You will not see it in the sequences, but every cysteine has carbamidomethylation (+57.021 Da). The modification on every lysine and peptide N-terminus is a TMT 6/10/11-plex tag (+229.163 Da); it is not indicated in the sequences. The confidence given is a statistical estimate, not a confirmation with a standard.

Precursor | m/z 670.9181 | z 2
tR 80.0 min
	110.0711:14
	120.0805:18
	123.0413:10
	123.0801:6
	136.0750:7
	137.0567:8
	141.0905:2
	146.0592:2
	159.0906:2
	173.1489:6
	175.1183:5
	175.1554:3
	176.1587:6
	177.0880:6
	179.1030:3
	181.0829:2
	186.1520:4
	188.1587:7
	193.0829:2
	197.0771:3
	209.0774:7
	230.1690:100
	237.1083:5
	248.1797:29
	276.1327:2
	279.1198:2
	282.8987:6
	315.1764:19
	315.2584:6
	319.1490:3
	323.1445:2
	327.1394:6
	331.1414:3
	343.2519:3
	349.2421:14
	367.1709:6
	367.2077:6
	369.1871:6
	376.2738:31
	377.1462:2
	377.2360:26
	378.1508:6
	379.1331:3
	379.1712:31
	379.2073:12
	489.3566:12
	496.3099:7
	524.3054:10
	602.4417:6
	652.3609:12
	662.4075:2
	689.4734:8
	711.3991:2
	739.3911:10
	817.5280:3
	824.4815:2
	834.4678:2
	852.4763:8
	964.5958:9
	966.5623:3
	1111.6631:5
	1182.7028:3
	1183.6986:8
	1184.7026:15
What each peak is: imm. F (120.0805), intact tag (230.1690), a1 (349.2421), y1 (376.2738), b1 (377.2360), y2 (489.3566), a2 (496.3099), b2 (524.3054), y3 (602.4417), b3 (652.3609), parent-NH3²⁺ (662.4075), y4 (689.4734), a4 (711.3991), b4 (739.3911), y5 (817.5280), a5 (824.4815), b5-H2O (834.4678), b5 (852.4763), y6 (964.5958)
Possible sequences:
- FFQSLLK	very strong
Modifications: only the fixed ones
Theoretical neutral mass: 1339.8270 Da
Share of listed intensity explained: 49%
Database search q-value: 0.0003
Observed mass: 1339.822 Da

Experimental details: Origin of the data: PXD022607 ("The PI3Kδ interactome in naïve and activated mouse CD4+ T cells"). Sampled organism(s): Mus musculus. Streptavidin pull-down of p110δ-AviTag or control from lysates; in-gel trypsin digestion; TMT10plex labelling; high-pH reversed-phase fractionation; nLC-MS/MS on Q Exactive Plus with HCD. Proteins were subjected to digestion with trypsin. Which instrument and fragmentation? Q Exactive Plus and HCD.